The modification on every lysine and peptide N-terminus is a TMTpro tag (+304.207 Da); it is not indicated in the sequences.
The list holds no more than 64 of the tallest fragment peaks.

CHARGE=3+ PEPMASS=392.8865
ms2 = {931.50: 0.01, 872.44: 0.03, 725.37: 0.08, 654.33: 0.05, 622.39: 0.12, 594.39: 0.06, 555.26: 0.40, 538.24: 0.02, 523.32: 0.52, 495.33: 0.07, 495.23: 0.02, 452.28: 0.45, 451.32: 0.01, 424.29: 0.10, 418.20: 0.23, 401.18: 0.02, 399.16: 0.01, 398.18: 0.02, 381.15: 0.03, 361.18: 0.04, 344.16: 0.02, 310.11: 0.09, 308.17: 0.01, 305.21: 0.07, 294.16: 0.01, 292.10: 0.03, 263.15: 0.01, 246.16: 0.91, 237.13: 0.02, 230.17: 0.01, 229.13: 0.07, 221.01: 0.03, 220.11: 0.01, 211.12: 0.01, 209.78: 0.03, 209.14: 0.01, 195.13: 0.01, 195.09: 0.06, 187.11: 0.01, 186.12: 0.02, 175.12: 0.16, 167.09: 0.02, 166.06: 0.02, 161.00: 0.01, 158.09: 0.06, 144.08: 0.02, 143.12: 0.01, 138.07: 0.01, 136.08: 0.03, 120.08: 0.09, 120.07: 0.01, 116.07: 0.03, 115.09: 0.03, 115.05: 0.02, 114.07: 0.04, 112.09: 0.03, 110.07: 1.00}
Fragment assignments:
mz,ion
175.12,y1 +R
246.16,y2 +A
361.18,y3 +D
418.20,y4 +G
555.26,y5 +H
654.33,y6 +V
725.37,y7 +A
452.28,b1 +F
523.32,b2 +A
622.39,b3 +V
931.50,b6 +HGD
158.09,y1-NH3
229.13,y2-NH3
344.16,y3-NH3
401.18,y4-NH3
538.24,y5-NH3
424.29,a1
495.33,a2
594.39,a3
167.09,int(HG-CO)
195.09,int(HG)
209.14,int(VH-CO)
237.13,int(VH)
294.16,int(VHG)
308.17,int(AVH)
310.11,int(HGD)
381.15,int(HGDA)
110.07,immonium H
112.09,immonium R-NH3
120.08,immonium F
305.21,intact tag
Likeliest peptide: FAVHGDAR
Confidence in the match: firm
Molecular formula: C46[13C]7H82N14[15N]2O14; Matched intensity: 91%; Backbone bonds with an ion: 7 of 7; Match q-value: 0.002; Source protein: Tubulin polymerization-promoting protein (TPPP, O94811); Taxon: Homo sapiens; Neutral mass: 1175.638 Da

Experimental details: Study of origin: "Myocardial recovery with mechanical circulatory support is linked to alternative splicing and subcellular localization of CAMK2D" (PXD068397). The biological source of the sample is Homo sapiens. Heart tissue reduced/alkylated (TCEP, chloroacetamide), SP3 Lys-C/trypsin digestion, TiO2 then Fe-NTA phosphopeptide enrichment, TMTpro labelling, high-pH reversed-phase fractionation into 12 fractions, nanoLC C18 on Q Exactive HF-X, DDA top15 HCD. Protein digestion was performed with trypsin. Tandem mass spectra were obtained on Q Exactive HF-X. The software merged each recognised isotope cluster into one peak at charge 1.